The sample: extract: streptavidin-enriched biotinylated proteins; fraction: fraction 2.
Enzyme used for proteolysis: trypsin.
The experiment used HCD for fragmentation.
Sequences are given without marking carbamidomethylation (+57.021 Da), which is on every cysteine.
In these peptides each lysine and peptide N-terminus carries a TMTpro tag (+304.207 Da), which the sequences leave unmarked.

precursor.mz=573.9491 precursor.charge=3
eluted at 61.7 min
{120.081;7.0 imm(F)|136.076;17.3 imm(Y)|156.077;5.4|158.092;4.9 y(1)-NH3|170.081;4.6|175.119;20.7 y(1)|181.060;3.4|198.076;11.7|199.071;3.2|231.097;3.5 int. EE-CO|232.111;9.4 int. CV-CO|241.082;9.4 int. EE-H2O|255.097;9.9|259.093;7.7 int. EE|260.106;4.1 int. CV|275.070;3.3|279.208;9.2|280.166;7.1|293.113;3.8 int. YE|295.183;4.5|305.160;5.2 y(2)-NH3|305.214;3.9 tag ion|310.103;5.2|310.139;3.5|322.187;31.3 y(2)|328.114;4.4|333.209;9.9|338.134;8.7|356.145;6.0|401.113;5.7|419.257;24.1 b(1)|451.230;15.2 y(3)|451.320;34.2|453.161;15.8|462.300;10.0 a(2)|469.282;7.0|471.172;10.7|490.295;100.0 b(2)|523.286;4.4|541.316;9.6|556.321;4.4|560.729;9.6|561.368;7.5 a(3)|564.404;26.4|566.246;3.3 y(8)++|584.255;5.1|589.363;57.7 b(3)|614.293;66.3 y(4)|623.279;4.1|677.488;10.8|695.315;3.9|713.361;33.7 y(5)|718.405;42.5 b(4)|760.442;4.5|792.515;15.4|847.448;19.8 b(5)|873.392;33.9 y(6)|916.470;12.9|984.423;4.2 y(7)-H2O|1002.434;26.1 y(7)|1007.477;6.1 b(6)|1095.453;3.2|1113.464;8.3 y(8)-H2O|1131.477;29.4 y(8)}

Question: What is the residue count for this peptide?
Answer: Peptide length = 11 residues.

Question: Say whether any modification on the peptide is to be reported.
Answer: Modifications to report: none.

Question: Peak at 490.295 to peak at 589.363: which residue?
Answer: The separation is 99.068, consistent with valine (V) at residue mass 99.068.

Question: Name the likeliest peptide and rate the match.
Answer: NAVEECVYEFR - 0.99

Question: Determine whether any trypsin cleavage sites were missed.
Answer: Zero.

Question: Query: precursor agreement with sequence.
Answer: From the calculated m/z, 573.9492, an error of -0.2 ppm follows.

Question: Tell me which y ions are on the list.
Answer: y1, y2, y3, y4, y5, y6, y7 and y8.

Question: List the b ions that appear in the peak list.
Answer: b1, b2, b3, b4, b5 and b6.